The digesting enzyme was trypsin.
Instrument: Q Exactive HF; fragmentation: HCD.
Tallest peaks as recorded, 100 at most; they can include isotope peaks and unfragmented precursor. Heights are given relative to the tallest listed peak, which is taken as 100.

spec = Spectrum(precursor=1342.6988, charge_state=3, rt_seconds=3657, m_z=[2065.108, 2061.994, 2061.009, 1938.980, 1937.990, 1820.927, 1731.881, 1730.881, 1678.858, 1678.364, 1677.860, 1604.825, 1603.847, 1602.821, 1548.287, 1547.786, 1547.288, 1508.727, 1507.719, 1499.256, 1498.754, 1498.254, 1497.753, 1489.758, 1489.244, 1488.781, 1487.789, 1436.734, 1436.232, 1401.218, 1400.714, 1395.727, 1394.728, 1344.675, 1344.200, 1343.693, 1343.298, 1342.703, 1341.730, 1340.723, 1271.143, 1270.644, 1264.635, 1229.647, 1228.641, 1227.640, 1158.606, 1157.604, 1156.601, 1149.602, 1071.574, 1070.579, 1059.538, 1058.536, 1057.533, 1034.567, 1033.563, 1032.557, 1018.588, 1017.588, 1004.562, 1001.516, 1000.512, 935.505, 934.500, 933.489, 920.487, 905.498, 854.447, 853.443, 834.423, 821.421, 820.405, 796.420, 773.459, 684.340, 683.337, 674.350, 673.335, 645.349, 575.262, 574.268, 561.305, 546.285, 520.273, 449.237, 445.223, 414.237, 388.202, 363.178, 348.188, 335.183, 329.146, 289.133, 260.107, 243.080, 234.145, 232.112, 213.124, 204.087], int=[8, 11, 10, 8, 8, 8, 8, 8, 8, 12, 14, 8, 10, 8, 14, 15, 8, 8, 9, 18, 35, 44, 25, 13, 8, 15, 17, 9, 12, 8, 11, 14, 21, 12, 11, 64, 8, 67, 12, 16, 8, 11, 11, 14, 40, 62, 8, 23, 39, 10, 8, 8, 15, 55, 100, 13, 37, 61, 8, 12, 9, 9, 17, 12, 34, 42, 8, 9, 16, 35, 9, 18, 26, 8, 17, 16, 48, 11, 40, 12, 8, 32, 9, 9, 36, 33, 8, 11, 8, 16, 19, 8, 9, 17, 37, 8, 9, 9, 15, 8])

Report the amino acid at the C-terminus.
That is lysine (K).

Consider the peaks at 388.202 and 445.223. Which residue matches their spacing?
Between the peaks lies a gap of 57.021, matching glycine (G), for which the residue mass is 57.021.

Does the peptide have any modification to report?
Yes. Modification list: carbamidomethylation on C2.

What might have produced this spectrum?
VC(cam)KGEVFIVPAGHPFTILSQDQDFIAVGFGIYATNSK, high, 99%

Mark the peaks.
232.112 [a2], 234.145 [y2], 260.107 [b2], 289.133 [internal C(cam)K], 348.188 [y3], 363.178 [internal PAGH], 388.202 [b3], 414.237 [internal KGEV], 445.223 [b4], 449.237 [y4], 520.273 [y5], 574.268 [b5], 673.335 [b6], 683.337 [y6], 684.340 [y6 iso1], 796.420 [y7], 820.405 [b7], 853.443 [y8], 854.447 [y8 iso1], 905.498 [a8], 933.489 [b8], 934.500 [b8 iso1], 935.505 [b8 iso2], 1000.512 [y9], 1001.516 [y9 iso1], 1004.562 [a9], 1032.557 [b9], 1033.563 [b9 iso1], 1034.567 [b9 iso2], 1057.533 [y10], 1058.536 [y10 iso1], 1059.538 [y10 iso2], 1156.601 [y11], 1157.604 [y11 iso1], 1158.606 [y11 iso2], 1227.640 [y12], 1228.641 [y12 iso1], 1229.647 [y12 iso2], 1340.723 [y13], 1341.730 [y13 iso1], 1394.728 [b13], 1395.727 [b13 iso1], 1487.789 [y14], 1488.781 [y14 iso1], 1489.244 [y28-NH3 2+], 1489.758 [y28-NH3 2+ iso1], 1497.753 [y28 2+], 1498.254 [y28 2+ iso1], 1498.754 [y28 2+ iso2], 1499.256 [y28 2+ iso3], 1547.288 [y29 2+], 1547.786 [y29 2+ iso1], 1548.287 [y29 2+ iso2], 1602.821 [y15], 1730.881 [y16], 1731.881 [y16 iso1], 2061.009 [y19]